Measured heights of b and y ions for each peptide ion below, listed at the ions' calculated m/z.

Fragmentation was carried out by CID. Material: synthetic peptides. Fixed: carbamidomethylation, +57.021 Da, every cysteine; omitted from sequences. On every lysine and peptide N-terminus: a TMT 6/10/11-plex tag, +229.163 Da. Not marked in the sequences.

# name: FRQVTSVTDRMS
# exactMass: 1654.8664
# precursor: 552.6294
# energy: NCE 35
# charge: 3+
237.090|1.0 y2
267.173|4.0 b2++
331.203|4.0 b3++
377.239|2.0 b1
380.737|2.0 b4++
393.191|14.0 y3
431.261|3.0 b5++
448.711|3.0 y8++
474.777|17.0 b6++
498.245|3.0 y9++
508.218|14.0 y4
524.311|100.0 b7++
533.340|41.0 b2
574.835|4.0 b8++
609.266|9.0 y5
632.348|50.0 b9++
640.325|3.0 y11++
708.334|5.0 y6
795.367|8.0 y7
896.414|4.0 y8
948.546|2.0 b6
995.483|1.0 y9
1123.541|1.0 y10

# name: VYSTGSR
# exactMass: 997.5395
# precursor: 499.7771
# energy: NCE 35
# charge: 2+
175.119|26.0 y1
210.614|2.0 y4++
254.130|2.0 y5++
262.151|3.0 y2
319.172|4.0 y3
329.239|46.0 b1
335.661|3.0 y6++
420.220|14.0 y4
492.302|25.0 b2
507.252|11.0 y5
579.334|27.0 b3
670.315|100.0 y6
680.382|38.0 b4
737.403|50.0 b5
824.435|67.0 b6

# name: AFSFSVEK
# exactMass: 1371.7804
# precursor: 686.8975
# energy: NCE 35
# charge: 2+
301.207|67.0 b1
376.276|100.0 y1
448.276|64.0 b2
505.318|70.0 y2
535.308|68.0 b3
536.797|14.0 y7++
604.387|39.0 y3
691.419|68.0 y4
769.408|48.0 b5
838.487|59.0 y5
868.477|34.0 b6
925.519|86.0 y6
997.519|78.0 b7
1072.588|87.0 y7

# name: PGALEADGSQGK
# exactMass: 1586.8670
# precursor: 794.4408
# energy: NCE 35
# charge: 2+
376.276|5.0 y1
384.244|7.0 b2
433.297|9.0 y2
455.282|16.0 b3
561.356|6.0 y3
568.366|13.0 b4
648.388|5.0 y4
697.408|29.0 b5
705.409|100.0 y5
768.445|11.0 b6
820.436|12.0 y6
883.472|89.0 b7
891.473|24.0 y7
940.494|4.0 b8
1020.516|14.0 y8
1027.526|4.0 b9
1133.600|13.0 y9
1155.584|5.0 b10
1204.637|4.0 y10
1212.606|4.0 b11
1261.659|3.0 y11

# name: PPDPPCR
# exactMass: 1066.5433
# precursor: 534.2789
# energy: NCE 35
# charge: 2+
175.119|2.0 y1
327.223|1.0 b1
335.150|2.0 y2
424.276|2.0 b2
432.202|1.0 y3
529.255|100.0 y4
539.303|51.0 b3
636.355|3.0 b4
893.439|2.0 b6

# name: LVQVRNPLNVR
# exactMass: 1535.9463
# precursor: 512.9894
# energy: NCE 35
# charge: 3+
175.119|9.0 y1
274.187|2.0 y2
299.687|4.0 y5++
343.254|5.0 b1
388.230|5.0 y3
413.279|35.0 b5++
434.759|2.0 y7++
442.323|13.0 b2
470.301|47.0 b6++
484.293|3.0 y8++
501.314|7.0 y4
518.827|3.0 b7++
548.323|2.0 y9++
570.381|21.0 b3
575.369|15.0 b8++
598.367|52.0 y5
632.390|100.0 b9++
669.450|9.0 b4
681.925|17.0 b10++
712.410|20.0 y6

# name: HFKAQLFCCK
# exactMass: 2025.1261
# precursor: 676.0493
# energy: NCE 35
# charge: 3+
348.672|2.1 y3++
367.229|14.6 b1
376.276|18.8 y1
422.206|4.2 y4++
436.281|12.5 b3++
471.800|16.7 b4++
478.748|2.1 y5++
514.298|6.2 b2
536.306|100.0 y2
542.778|4.2 y6++
578.296|14.6 y7++
592.371|60.4 b6++
665.905|25.0 b7++
696.337|31.2 y3
745.921|8.3 b8++
756.925|16.7 y8++
825.936|6.2 b9++
830.459|52.1 y9++
843.405|45.8 y4
871.555|2.1 b3
956.490|18.8 y5
1070.651|4.2 b5
1084.548|8.3 y6
1155.585|8.3 y7

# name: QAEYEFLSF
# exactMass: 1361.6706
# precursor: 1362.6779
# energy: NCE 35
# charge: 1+
429.266|4.0 b2
558.308|17.0 b3
721.372|14.0 b4
850.414|51.0 b5
997.483|80.0 b6
1110.567|100.0 b7
1197.599|60.0 b8

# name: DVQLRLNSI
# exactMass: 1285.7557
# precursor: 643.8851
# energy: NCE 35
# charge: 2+
345.197|69.6 b1
421.258|47.8 b5++
444.266|17.4 b2
477.800|8.7 b6++
534.822|47.8 b7++
572.324|60.9 b3
578.338|78.3 b8++
602.362|17.4 y5
685.408|34.8 b4
715.446|13.0 y6
843.505|30.4 y7
942.573|100.0 y8
954.593|4.3 b6

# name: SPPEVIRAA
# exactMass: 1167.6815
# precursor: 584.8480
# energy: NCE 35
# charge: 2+
317.193|41.0 y3
378.224|6.0 y7++
414.255|1.0 b2
426.751|23.0 y8++
430.277|3.0 y4
504.806|71.0 b7++
529.346|32.0 y5
540.324|9.0 b8++
640.350|36.0 b4
658.388|3.0 y6
739.419|32.0 b5
755.441|11.0 y7
852.494|100.0 y8